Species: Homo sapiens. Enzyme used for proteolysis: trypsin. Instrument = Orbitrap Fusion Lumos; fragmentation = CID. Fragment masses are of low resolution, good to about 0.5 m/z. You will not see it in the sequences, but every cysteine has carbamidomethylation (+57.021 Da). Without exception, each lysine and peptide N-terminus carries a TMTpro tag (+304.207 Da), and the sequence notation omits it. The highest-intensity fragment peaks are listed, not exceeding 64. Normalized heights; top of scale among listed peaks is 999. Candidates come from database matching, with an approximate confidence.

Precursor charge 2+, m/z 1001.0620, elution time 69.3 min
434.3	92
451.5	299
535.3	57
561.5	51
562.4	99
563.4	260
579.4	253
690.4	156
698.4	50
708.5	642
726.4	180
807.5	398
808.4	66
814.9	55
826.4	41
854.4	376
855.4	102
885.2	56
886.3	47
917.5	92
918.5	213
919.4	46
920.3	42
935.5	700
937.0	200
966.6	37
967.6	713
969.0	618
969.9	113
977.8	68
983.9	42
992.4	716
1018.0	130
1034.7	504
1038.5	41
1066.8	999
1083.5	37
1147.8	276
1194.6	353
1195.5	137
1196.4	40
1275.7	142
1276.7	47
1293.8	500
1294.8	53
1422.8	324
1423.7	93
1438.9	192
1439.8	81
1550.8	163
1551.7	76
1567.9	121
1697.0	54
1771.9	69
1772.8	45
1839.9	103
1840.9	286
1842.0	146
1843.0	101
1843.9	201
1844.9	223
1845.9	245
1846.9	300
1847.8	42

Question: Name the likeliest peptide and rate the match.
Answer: EEYQLVQVEQK (very strong)

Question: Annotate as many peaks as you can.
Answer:
1066.8 b6
992.4 parent-H2O^2
967.6 b5
935.5 y5
708.5 y3
1034.7 y6
1293.8 b8
807.5 y4
854.4 b4
1194.6 b7
1422.8 b9
451.5 y1
1147.8 y7
563.4 b2
579.4 y2
1438.9 y9
726.4 b3
1550.8 b10
690.4 y3-H2O
1275.7 y8 or b8-H2O
1195.5 b7 13C
1567.9 y10
855.4 b4 13C
562.4 y2-NH3
1423.7 b9 13C
917.5 y5-H2O
434.3 b1
1439.8 y9 13C
1551.7 b10 13C
808.4 y4 13C
535.3 a2
1294.8 b8 13C
561.5 y2-H2O
698.4 a3
826.4 a4

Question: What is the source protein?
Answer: Nucleolar RNA helicase 2 (DDX21, Q9NR30), residues 545 to 555.

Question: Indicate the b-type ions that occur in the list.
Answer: b1, b2, b3, b4, b5, b6, b7, b8, b9 and b10.